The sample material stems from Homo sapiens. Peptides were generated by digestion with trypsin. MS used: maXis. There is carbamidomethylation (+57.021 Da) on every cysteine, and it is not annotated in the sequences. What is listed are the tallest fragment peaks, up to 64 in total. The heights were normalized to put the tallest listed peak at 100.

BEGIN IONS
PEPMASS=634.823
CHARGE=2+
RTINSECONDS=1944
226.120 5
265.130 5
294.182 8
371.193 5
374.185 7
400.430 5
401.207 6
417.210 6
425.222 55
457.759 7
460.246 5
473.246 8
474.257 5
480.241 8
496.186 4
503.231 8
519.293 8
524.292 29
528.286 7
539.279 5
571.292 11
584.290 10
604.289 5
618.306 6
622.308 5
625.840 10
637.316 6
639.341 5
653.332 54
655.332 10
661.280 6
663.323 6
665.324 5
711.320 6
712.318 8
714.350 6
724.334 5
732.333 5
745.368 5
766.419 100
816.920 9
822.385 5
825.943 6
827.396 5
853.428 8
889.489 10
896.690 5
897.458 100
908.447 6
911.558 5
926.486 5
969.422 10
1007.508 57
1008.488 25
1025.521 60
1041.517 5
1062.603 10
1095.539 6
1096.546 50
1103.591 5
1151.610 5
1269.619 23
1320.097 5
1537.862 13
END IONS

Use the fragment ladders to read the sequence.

The precursor at m/z 634.823, charge 2+, has a neutral mass of 1267.631 Da.

Series: y; read from: C-terminus; start: water plus a proton (19.018):
y2 294.182: +275.164 = a gap that could be F + K
y3 425.222: +131.040 = M
y4 524.292: +99.070 = V
y5 653.332: +129.040 = E
y6 766.419: +113.087 = L/I
y7 897.458: +131.039 = M
y8 1025.521: +128.063 = Q
y9 1096.546: +71.025 = A
Taking the last y ion from MH+ leaves 172.09 = a gap that could be A + T

b ions: N-terminus first, starting mass one proton (1.007):
b(n) 503.231: +502.224 = an open gap
b(n) 745.368: +242.137 = a gap that could be E + L/I, or K + N

The steps fix [172.09 Da]AQMLEVM[275.164 Da], where a mass stands for residues that they leave open. Mass does not tell L from I, so L stands for either.

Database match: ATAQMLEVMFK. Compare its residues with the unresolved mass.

AT weighs 172.085, for the gap of 172.09.
FK weighs 275.163, for the gap of 275.164.
The whole peptide comes to 1267.630 Da, against 1267.631 measured.

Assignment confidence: 99%
Identified fragments: 226.120 (b3-H2O); 294.182 (y2); 425.222 (y3); 473.246 (internal MLEV); 503.231 (b5); 524.292 (y4); 653.332 (y5); 745.368 (b7); 766.419 (y6); 827.396 (b8-NH3); 897.458 (y7); 1007.508 (y8-H2O); 1008.488 (y8-NH3); 1025.521 (y8); 1096.546 (y9)